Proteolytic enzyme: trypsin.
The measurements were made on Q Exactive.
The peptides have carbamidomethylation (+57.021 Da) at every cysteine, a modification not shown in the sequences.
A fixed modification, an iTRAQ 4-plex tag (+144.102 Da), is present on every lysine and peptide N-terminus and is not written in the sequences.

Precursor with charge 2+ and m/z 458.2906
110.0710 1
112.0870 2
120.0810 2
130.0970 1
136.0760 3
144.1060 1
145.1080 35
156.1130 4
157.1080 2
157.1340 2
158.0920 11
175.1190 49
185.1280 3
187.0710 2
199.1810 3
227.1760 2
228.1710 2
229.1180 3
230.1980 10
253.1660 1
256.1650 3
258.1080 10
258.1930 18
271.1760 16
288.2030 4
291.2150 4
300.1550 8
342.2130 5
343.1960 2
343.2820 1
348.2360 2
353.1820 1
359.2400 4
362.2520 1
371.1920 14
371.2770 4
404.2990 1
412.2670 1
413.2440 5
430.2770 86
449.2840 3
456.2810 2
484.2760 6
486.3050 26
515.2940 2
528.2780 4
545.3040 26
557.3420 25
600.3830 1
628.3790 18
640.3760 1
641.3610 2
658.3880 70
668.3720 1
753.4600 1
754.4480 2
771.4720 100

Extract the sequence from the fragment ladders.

The 2+ precursor ion, m/z 458.2906, has neutral mass 914.567 Da.

y series, C-terminal end first, starting from the mass of water plus a proton (19.018):
y1 175.1190: +156.1012 = R
y2 288.2030: +113.0840 = L/I
y3 359.2400: +71.0370 = A
y4 430.2770: +71.0370 = A
y5 545.3040: +115.0270 = D
y6 658.3880: +113.0840 = L/I
Between the last y ion and the whole peptide (MH+): 257.19 = L/I with the terminal +144.10

Stepping through the b ions from the N-terminus, beginning from a proton (1.007):
b1 258.1930: +257.1857 = L/I with the terminal +144.10
b2 371.2770: +113.0840 = L/I
b3 486.3050: +115.0280 = D
b4 557.3420: +71.0370 = A
b5 628.3790: +71.0370 = A
Subtracting water and the last b ion from MH+: 269.18 = perhaps L/I + R (order unknown)

The peptide that matches is IIDAALR, with a calculated mass of 914.567 Da. The masses do not tell L from I, so that choice is not read from the ladders.

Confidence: 99%
Assignments: 112.0870 [imm R-17], 145.1080 [whole tag], 157.1080 [y(1)-18], 157.1340 [internal-AL-28], 158.0920 [y(1)-17], 175.1190 [y(1)], 185.1280 [internal-AL], 187.0710 [internal-DA], 229.1180 [internal-ID], 230.1980 [a(1)], 256.1650 [internal-AAL], 258.1080 [internal-DAA], 258.1930 [b(1)], 271.1760 [y(2)-17], 288.2030 [y(2)], 300.1550 [internal-IDA], 342.2130 [y(3)-17], 343.2820 [a(2)], 359.2400 [y(3)], 371.1920 [internal-IDAA], 371.2770 [b(2)], 412.2670 [y(4)-18], 430.2770 [y(4)], 449.2840 [parent-18(2+)], 486.3050 [b(3)], 528.2780 [y(5)-17], 545.3040 [y(5)], 557.3420 [b(4)], 600.3830 [a(5)], 628.3790 [b(5)], 640.3760 [y(6)-18], 641.3610 [y(6)-17], 658.3880 [y(6)]